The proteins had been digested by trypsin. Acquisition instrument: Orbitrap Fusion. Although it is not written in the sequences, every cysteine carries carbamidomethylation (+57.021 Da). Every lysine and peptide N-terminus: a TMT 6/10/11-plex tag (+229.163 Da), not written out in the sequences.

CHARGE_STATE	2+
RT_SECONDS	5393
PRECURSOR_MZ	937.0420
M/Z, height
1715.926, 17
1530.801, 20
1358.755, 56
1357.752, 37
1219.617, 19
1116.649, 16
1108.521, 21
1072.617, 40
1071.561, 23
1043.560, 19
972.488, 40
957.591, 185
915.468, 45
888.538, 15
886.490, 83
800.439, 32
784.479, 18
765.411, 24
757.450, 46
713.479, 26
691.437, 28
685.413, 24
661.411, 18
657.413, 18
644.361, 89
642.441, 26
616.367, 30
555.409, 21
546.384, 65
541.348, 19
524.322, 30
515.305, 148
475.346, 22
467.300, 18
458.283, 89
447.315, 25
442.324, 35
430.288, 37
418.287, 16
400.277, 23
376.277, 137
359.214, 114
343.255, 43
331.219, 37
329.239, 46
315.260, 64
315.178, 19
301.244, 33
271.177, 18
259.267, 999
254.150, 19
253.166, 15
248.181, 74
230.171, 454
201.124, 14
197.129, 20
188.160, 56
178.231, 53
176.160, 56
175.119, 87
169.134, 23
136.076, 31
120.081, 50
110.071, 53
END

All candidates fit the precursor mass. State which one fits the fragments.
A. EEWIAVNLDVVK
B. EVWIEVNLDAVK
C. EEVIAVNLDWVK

The answer is B, EVWIEVNLDAVK.

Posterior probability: 99%
Ion assignments: 230.17 is tag ion, 331.22 is a1, 359.21 is b1, 376.28 is y1, 430.29 is a2, 458.28 is b2, 475.35 is y2, 546.38 is y3, 616.37 is a3, 644.36 is b3, 661.41 is y4, 757.45 is b4, 886.49 is b5, 888.54 is y6, 1116.65 is y8